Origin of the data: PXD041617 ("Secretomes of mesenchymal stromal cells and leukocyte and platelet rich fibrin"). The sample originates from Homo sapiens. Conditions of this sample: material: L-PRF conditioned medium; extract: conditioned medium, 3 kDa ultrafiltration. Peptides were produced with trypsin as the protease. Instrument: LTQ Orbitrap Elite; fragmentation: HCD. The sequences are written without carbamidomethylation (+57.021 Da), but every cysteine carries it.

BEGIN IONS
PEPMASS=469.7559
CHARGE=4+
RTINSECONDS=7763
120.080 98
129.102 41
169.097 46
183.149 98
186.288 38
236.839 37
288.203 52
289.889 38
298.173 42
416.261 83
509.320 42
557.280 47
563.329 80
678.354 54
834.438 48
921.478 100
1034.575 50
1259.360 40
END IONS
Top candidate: VTLTCVAPLSGVDFQLR
Confidence: 90%
Precursor error: +1.1 ppm
Share of listed intensity explained: 58%
Species: Homo sapiens
Neutral mass: 1874.994 Da
Order not shown by the fragments: V1-L9, S10-V12, L16-R17
Peak annotations: 288.20: y2+ +LR, 416.26: y3+ +Q, 563.33: y4+ +F, 678.35: y5+ +D, 921.48: y8+ +SGV, 557.28: b5-H2O+, 169.10: internal AP, 298.17: internal PLS, 120.08: imm. F